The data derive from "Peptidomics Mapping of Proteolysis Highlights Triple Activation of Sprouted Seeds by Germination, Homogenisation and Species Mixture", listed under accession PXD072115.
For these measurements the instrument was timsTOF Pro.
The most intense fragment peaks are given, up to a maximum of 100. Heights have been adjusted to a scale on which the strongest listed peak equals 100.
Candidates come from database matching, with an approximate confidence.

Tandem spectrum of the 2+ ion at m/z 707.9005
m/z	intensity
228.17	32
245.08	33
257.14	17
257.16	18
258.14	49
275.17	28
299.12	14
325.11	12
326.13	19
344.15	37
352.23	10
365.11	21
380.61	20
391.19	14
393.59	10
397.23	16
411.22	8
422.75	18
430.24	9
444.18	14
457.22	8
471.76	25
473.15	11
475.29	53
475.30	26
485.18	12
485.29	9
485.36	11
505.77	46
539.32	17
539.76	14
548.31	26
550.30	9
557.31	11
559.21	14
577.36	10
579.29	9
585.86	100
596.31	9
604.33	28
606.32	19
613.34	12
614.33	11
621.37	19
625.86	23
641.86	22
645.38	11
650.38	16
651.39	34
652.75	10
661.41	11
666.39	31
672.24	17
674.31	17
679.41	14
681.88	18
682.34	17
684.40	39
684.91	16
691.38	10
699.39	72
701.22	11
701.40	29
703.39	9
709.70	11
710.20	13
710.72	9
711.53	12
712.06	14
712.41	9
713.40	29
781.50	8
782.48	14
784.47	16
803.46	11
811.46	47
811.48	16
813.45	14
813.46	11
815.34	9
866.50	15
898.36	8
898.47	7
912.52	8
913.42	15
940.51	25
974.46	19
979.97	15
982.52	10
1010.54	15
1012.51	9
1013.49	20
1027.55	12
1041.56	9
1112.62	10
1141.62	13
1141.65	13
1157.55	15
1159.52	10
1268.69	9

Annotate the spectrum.
m/z 245.08: b2+
m/z 258.14: y2-NH3+
m/z 275.17: y2+
m/z 326.13: b3-H2O+
m/z 344.15: b3+
m/z 397.23: b7-H2O++
m/z 457.22: b4+
m/z 475.29: y4+
m/z 505.77: b9-NH3++
m/z 577.36: y10-NH3++
m/z 585.86: y10++
m/z 596.31: b5-NH3+
m/z 604.33: y5+
m/z 613.34: b5+
m/z 641.86: y11-NH3++
m/z 650.38: y11++
m/z 699.39: precursor-NH3++
m/z 703.39: y6+
m/z 712.41: b6+
m/z 811.46: b7+
m/z 912.52: a8+
m/z 940.51: b8+
m/z 1010.54: b9-NH3+
m/z 1027.55: b9+
m/z 1268.69: b11+

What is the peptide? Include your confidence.
DEVLRVVESLQK
Confidence: 0.99
Lower-ranked matches: nothing close